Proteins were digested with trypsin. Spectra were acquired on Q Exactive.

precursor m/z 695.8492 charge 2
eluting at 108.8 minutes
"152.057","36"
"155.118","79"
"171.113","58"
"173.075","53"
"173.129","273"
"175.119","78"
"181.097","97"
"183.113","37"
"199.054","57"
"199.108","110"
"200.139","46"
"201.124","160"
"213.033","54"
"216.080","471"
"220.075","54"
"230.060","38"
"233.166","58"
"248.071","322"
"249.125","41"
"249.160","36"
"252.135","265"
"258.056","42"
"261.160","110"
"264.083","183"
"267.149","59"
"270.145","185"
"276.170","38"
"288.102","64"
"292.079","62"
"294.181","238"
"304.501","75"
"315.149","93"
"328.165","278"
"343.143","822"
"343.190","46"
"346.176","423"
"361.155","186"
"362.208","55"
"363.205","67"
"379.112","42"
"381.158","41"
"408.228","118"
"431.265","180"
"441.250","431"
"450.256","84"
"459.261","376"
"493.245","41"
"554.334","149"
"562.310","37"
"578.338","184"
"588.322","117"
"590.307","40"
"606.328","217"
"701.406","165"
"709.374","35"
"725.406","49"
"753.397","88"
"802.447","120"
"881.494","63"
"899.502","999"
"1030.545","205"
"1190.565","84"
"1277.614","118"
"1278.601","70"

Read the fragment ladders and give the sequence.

Taking the precursor at m/z 695.8492 with its charge of 2+, we get a neutral mass of 1389.684 Da.

For the y series, read from the C-terminus and start from water plus a proton (19.018):
y2 294.181: +275.163 = a gap consistent with F + K
y3 441.250: +147.069 = F
y4 554.334: +113.084 = L/I
y5 701.406: +147.072 = F
y6 802.447: +101.041 = T
y7 899.502: +97.055 = P
y8 1030.545: +131.043 = M
y9 1190.565: +160.020 = C(+57.02)
y10 1277.614: +87.049 = S
Between the last y ion and the whole peptide (MH+): 113.08 = L/I

The b ions, taken from the N-terminus, build up from a proton (1.007):
b2 201.124: +200.117 = a gap consistent with L/I + S, or T + V
b3 361.155: +160.031 = C(+57.02)

So far the sequence reads LSC[Carbamidomethyl]MPTFLF[275.163], with masses in place of the unread parts. L = Leu or Ile.

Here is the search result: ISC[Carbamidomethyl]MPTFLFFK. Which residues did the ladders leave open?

The gap of 275.163 is FK, calculated 275.163.
The whole peptide comes to 1389.683 Da, against 1389.684 measured.

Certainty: 99%
Peak identities: y2 (294.181); y3 (441.250); y4 (554.334); y5 (701.406); y6 (802.447); y7 (899.502); y7^2 (450.256); y8 (1030.545); y9 (1190.565); y10 (1277.614); b2 (201.124); b3 (361.155); y2-H2O (276.170); y7-H2O (881.494); b2-H2O (183.113); b3-H2O (343.143); a2 (173.129); internal-PT-CO (171.113); internal-PT-H2O (181.097); internal-PT (199.108); internal-SC[Carbamidomethyl]-CO (220.075); internal-SC[Carbamidomethyl]-H2O (230.060); internal-FL-CO (233.166); internal-SC[Carbamidomethyl] (248.071); internal-TF (249.125); internal-FL (261.160); internal-C[Carbamidomethyl]M-CO (264.083); internal-C[Carbamidomethyl]M (292.079); internal-PTF-H2O (328.165); internal-PTF (346.176); internal-TFL (362.208); internal-SC[Carbamidomethyl]M (379.112); internal-FLF (408.228); internal-PTFL (459.261); internal-PTFLF (606.328); internal-PTFLFF (753.397)